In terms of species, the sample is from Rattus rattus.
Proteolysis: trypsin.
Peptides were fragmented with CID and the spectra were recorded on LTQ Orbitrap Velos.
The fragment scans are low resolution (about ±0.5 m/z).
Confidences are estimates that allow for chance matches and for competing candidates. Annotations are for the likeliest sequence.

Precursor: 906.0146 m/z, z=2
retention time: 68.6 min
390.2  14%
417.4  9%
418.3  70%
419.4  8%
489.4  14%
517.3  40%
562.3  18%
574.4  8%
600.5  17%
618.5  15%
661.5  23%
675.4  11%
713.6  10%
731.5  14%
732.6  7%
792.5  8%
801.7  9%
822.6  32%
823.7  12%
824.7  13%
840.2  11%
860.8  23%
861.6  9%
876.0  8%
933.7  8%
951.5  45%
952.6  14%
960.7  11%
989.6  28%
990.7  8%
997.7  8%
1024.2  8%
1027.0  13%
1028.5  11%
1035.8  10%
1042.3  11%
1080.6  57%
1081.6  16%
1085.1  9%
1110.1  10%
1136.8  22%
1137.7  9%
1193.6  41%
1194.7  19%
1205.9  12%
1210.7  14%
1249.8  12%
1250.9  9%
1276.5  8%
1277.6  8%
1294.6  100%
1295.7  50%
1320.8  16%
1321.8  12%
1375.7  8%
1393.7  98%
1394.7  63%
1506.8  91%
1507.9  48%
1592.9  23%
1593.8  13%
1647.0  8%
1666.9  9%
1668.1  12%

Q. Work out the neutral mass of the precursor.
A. It is 1810.015 Da, since (m/z − 1.00728) × 2 gives that value.

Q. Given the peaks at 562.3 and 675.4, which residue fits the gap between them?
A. Observed difference: 113.1. Matching residue: leucine or isoleucine (L/I). Residue mass: 113.1.

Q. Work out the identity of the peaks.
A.
m/z 562.3: y5
m/z 675.4: y6 +L
m/z 822.6: y7 +F
m/z 951.5: y8 +E
m/z 1080.6: y9 +E
m/z 1193.6: y10 +L
m/z 1294.6: y11 +T
m/z 1393.7: y12 +V
m/z 418.3: b1 +[iTRAQ8plex]-L
m/z 517.3: b2 +V
m/z 618.5: b3 +T
m/z 731.5: b4 +L
m/z 989.6: b6 +EE
m/z 1136.8: b7 +F
m/z 1249.8: b8 +L
m/z 1320.8: b9 +A
m/z 1375.7: y12-H2O
m/z 600.5: b3-H2O
m/z 713.6: b4-H2O
m/z 390.2: a1
m/z 489.4: a2
m/z 419.4: b1 iso1
m/z 732.6: b4 iso1
m/z 823.7: y7 iso1
m/z 952.6: y8 iso1
m/z 990.7: b6 iso1
m/z 1081.6: y9 iso1
m/z 1137.7: b7 iso1
m/z 1194.7: y10 iso1
m/z 1250.9: b8 iso1
m/z 1295.7: y11 iso1
m/z 1321.8: b9 iso1
m/z 1394.7: y12 iso1

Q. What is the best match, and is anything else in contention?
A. [iTRAQ8plex]-LVTLEEFLASTQR (99%)

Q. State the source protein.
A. Nucleobindin-1 (Nucb1, Q63083, Rattus norvegicus), residues 310 to 322.